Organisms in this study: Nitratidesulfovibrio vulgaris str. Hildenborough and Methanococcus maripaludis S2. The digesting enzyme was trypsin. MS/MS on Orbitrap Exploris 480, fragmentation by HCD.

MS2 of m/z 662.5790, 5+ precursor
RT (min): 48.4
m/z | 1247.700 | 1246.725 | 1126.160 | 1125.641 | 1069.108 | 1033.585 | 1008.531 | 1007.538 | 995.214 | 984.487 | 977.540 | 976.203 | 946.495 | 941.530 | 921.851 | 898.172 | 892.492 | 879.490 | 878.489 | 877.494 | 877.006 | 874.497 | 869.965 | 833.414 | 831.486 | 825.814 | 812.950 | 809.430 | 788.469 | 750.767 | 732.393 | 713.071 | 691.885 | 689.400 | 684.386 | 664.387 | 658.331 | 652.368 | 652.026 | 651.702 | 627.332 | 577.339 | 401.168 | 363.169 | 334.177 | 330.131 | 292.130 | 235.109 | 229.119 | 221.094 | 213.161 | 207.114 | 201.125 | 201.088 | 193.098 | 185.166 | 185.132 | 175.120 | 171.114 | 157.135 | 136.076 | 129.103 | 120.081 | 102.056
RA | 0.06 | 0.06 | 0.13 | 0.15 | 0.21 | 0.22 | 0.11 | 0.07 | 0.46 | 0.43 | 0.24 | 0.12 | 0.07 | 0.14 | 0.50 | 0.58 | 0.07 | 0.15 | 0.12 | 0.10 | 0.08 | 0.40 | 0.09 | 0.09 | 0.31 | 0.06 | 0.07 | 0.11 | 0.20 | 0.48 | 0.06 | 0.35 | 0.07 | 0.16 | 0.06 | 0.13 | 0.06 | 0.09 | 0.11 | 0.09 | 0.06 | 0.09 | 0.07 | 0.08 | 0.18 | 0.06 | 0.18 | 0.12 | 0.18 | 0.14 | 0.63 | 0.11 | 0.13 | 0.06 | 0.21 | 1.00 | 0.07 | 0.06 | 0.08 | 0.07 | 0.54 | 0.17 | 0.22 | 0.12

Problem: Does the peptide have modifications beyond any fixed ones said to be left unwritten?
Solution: Negative.

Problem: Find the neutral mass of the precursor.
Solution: 3307.859 Da = 5 × (m/z − 1.00728).

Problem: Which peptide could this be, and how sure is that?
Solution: IVIGYAAEEILALAEKEKVDLIIMGTHGRR
Chance of being right: 99%

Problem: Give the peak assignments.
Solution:
- 102.06: immonium E
- 136.08: immonium Y
- 157.14: internal LA-CO
- 171.11: internal IG
- 175.12: y1
- 185.13: internal LA
- 185.17: a2
- 193.10: internal GY-CO
- 201.09: internal AE
- 201.13: internal DL-CO
- 207.11: internal YA-CO
- 213.16: b2
- 221.09: internal GY
- 229.12: internal DL
- 235.11: internal YA
- 292.13: internal GYA
- 330.13: internal AEE
- 334.18: internal IGY
- 363.17: internal GYAA
- 401.17: internal AAEE
- 577.34: y10 2+
- 651.70: y17 3+
- 684.39: y12 2+
- 689.40: y18 3+
- 713.07: y19 3+
- 750.77: y20 3+
- 788.47: y21 3+
- 812.95: y14 2+
- 831.49: y22 3+
- 874.50: y23 3+
- 877.01: y15 2+
- 898.17: y24 3+
- 921.85: y25 3+
- 941.53: y16 2+
- 946.50: b9
- 976.20: y26 3+
- 995.21: y27 3+
- 1033.59: y18 2+
- 1069.11: y19 2+
- 1125.64: y20 2+
- 1126.16: b21-H2O 2+
- 1246.73: y22 2+

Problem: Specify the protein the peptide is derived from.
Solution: Universal stress protein (DVU_1030, Q72D99, Nitratidesulfovibrio vulgaris), residues 89 to 118.

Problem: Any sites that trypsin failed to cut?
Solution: 3 missed: after K16, K18 and R29.